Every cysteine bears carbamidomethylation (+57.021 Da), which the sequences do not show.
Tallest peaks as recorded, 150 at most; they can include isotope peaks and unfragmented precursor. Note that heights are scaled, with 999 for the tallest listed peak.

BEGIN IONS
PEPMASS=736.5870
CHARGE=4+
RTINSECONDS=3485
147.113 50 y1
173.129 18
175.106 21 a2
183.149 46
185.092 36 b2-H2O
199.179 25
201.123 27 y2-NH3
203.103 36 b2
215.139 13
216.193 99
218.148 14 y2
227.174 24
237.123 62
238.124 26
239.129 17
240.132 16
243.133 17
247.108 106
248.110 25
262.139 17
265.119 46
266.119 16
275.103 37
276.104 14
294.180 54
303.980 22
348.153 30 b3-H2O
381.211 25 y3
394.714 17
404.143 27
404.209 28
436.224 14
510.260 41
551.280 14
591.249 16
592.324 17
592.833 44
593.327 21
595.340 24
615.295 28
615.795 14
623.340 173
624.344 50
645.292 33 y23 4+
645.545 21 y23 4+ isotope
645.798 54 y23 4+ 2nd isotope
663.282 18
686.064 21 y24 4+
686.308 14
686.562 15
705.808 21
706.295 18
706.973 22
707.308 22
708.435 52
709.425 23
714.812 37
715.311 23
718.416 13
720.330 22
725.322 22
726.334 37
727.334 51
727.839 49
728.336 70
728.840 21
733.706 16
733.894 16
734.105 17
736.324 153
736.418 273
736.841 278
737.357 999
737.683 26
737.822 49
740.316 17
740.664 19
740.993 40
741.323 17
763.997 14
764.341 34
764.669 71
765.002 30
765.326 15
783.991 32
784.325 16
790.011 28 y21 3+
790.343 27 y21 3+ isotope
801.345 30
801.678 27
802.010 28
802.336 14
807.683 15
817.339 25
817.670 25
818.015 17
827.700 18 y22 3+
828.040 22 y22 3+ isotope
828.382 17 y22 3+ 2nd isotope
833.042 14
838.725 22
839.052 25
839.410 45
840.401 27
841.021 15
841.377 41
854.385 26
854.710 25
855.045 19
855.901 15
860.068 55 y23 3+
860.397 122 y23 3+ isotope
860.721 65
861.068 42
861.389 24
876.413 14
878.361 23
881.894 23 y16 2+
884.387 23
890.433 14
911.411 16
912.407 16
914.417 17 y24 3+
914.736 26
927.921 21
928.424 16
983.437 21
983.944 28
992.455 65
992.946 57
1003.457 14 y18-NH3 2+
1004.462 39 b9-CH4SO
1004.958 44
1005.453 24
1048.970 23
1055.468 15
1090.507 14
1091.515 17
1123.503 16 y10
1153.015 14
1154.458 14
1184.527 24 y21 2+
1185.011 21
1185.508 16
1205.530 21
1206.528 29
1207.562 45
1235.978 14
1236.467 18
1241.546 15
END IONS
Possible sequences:
  TTYPIDETM(+15.99)IHNGPPHSSNFGYSYAK [90%]
Elemental formula: C131H187N33O43S | Error: +0.3 ppm | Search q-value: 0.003 | Organism: Bos taurus | Observed mass: 2942.319 Da | Order taken from the database: D6-I10, H11-H16, S17-S23

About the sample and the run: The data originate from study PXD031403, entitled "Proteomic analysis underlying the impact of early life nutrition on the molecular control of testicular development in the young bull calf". This sample is of Bos taurus origin. Conditions of this sample: material: testes parenchyma. Enzyme: trypsin. Which instrument and fragmentation? Q Exactive and HCD.